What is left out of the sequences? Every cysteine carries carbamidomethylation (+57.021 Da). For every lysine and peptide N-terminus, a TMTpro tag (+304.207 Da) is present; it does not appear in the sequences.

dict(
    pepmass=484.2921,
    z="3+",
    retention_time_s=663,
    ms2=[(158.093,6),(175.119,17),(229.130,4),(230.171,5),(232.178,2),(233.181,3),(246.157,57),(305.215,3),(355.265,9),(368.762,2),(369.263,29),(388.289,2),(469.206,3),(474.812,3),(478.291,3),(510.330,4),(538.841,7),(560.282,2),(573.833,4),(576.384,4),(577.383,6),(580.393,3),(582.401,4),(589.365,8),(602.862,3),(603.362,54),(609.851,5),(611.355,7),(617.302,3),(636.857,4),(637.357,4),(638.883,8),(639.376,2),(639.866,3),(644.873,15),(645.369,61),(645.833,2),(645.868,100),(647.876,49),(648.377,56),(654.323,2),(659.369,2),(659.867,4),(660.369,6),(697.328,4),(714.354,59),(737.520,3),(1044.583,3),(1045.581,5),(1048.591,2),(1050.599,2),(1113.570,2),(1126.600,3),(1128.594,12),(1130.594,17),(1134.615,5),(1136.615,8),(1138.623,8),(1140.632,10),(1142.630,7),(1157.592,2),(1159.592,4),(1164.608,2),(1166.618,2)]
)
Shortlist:
  KPGGAGEAR 0.99
Modifications: only the fixed ones; Elemental formula: C50[13C]14H109N15[15N]4O18; Monoisotopic mass: 1449.8549 Da; Precursor error: -0.3 ppm; Explained intensity: 36%; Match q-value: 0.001; Taxon: Mus musculus; Observed mass: 1449.854 Da
Annotation: 175.119 (y1) | 246.157 (y2) | 560.282 (y6) | 617.302 (y7) | 714.354 (y8) | 737.520 (b1) | 369.263 (b1^2) | 474.812 (b4^2) | 510.330 (b5^2) | 538.841 (b6^2) | 603.362 (b7^2) | 638.883 (b8^2) | 158.093 (y1-NH3) | 229.130 (y2-NH3) | 697.328 (y8-NH3) | 478.291 (p-H2O^3) | 469.206 (internal PGGAGE) | 305.215 (whole tag)

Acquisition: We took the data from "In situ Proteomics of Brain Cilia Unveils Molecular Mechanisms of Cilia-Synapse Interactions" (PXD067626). Origin (species): Mus musculus. Sample details: extract: streptavidin-enriched biotinylated proteins; fraction: fraction 7. Proteins were cut into peptides with trypsin. The technique used to fragment the peptides was HCD.